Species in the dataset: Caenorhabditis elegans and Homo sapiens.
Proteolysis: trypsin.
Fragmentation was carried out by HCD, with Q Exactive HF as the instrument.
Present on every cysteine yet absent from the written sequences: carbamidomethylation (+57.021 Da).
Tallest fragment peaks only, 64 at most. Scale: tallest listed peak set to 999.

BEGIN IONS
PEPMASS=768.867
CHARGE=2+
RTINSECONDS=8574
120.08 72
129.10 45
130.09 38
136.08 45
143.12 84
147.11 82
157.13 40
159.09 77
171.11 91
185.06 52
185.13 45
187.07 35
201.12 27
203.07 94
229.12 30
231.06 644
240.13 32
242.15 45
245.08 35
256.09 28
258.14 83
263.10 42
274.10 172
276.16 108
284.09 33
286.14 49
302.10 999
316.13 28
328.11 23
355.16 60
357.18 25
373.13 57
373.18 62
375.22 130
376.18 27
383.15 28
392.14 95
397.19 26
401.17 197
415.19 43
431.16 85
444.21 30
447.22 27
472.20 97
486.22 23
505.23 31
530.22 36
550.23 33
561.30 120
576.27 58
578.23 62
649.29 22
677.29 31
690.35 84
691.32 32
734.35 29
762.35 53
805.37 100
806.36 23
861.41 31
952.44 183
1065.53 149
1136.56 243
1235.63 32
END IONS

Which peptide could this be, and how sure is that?
DDAVALFDEWVEK - very strong

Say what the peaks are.
147.11 → y1 +K
276.16 → y2 +E
375.22 → y3 +V
561.30 → y4 +W
690.35 → y5 +E
805.37 → y6 +D
952.44 → y7 +F
1065.53 → y8 +L
1136.56 → y9 +A
1235.63 → y10 +V
231.06 → b2 +DD
302.10 → b3 +A
401.17 → b4 +V
472.20 → b5 +A
129.10 → y1-18
130.09 → y1-17
258.14 → y2-18
284.09 → b3-18
383.15 → b4-18
203.07 → a2
274.10 → a3
444.21 → a5
143.12 → AV-28 internal
157.13 → AL-28 internal
171.11 → AV internal
185.13 → AL internal
187.07 → DA internal
201.12 → VE-28 internal
229.12 → VE internal
242.15 → AVA internal
245.08 → DE internal
263.10 → FD internal
286.14 → DAV internal
316.13 → EW internal
357.18 → DAVA internal
376.18 → LFD internal
392.14 → FDE internal
431.16 → DEW internal
447.22 → ALFD internal
505.23 → LFDE internal
530.22 → DEWV internal
578.23 → FDEW internal
120.08 → F immonium
159.09 → W immonium

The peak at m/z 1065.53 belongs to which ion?
The ion y8 gives the peak at m/z 1065.53; it corresponds to the last 8 residues (LFDEWVEK), charge 1+.

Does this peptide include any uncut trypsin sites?
No missed cleavages.